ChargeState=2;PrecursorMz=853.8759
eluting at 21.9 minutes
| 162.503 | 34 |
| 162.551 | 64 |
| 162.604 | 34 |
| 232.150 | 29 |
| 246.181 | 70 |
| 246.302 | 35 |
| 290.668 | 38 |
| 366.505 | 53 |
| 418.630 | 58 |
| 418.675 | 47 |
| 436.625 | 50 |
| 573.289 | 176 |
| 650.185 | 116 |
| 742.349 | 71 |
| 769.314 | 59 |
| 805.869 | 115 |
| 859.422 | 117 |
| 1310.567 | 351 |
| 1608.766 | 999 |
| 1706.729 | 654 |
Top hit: AVKPC(+57.02)DAPQS(+79.97)PDDVK
ID confidence: 0.90
Modifications: carbamidomethylation on C5 and phosphorylation on S10; Elemental formula: C68H112N19O28PS; Share of listed intensity explained: 21%; Backbone bonds with an ion: 3 of 14
Assignments: 246.181 is y2, 573.289 is y5, 742.349 is b7, 1310.567 is y12-98

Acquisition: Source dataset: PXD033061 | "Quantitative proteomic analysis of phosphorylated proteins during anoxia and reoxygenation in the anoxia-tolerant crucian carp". The origin of the sample is Carassius carassius. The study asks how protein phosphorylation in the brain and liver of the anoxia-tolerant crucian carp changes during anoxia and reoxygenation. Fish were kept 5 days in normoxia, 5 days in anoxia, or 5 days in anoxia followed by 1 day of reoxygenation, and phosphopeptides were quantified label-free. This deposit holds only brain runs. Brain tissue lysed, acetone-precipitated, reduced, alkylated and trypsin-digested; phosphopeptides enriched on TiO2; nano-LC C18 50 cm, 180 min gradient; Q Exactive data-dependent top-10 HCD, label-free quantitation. The sample: material: brain; extract: phosphopeptides (TiO2 enrichment). The proteins underwent trypsin digestion. Acquisition was done on Q Exactive.